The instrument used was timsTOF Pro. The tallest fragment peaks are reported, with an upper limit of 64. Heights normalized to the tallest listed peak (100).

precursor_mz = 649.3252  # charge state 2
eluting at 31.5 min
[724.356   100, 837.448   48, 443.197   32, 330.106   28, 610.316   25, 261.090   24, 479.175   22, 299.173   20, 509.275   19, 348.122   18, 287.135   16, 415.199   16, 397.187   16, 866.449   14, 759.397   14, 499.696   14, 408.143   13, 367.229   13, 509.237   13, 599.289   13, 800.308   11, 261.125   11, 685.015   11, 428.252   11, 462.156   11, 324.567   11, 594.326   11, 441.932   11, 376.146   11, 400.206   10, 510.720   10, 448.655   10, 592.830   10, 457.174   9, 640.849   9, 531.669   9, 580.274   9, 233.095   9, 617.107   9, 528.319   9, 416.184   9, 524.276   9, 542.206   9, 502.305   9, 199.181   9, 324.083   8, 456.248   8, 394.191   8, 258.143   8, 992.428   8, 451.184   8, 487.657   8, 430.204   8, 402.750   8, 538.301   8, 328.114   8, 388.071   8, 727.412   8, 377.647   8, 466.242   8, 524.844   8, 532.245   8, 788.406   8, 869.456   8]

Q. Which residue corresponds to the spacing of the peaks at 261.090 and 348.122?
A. A difference of 87.032 is observed; it matches serine (S), residue mass 87.032.

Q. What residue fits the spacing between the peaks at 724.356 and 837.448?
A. With a residue mass of 113.084, leucine or isoleucine (L/I) matches the gap of 113.092.

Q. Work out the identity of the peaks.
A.
ion	m/z
y5	509.275
y6 +T	610.316
y7 +N	724.356
y8 +L	837.448
b2 +EM	261.090
b3 +S	348.122
b3-H2O	330.106
b4-H2O	443.197
a2	233.095
internal NTA	287.135
internal SILN	428.252

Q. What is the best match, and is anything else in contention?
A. EMSILNTAGSFK
Confidence: confident

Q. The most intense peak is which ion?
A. m/z 724.356 is identified as y7, representing the last 7 residues (NTAGSFK), charge 1+.

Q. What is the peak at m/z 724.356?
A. For m/z 724.356, the assignment is y7: the last 7 residues (NTAGSFK), charge 1+.